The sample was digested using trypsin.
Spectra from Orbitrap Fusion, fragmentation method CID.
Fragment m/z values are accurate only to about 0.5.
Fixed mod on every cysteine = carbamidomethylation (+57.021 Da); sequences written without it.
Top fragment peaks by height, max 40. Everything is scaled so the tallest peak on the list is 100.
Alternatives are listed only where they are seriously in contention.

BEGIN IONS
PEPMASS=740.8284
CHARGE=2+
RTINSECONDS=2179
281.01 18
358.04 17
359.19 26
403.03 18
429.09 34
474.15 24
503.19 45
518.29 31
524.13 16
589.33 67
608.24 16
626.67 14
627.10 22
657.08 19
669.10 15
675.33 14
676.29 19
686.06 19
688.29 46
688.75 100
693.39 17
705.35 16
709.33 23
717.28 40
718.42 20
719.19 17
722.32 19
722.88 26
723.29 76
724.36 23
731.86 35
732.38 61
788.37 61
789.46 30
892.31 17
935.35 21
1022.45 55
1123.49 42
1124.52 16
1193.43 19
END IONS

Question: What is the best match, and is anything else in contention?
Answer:
1. VEETSM[Oxidation]AQDDALR, 99%

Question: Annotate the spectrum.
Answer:
m/z 359.19: y3
m/z 474.15: y4
m/z 589.33: y5
m/z 717.28: y6
m/z 788.37: y7
m/z 935.35: y8
m/z 1022.45: y9
m/z 1123.49: y10
m/z 626.67: y11(2+)
m/z 358.04: b3
m/z 693.39: b6
m/z 892.31: b8
m/z 1193.43: b11
m/z 675.33: b6-H2O
m/z 731.86: p-H2O(2+)
m/z 718.42: y6 M+1
m/z 789.46: y7 M+1
m/z 1124.52: y10 M+1

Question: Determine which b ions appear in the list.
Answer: b3, b6, b8 and b11.

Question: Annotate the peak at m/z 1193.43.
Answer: m/z 1193.43 = b11; the first 11 residues (VEETSMAQDDA), charge 1+.

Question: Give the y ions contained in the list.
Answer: y3, y4, y5, y6, y7, y8, y9, y10 and y11.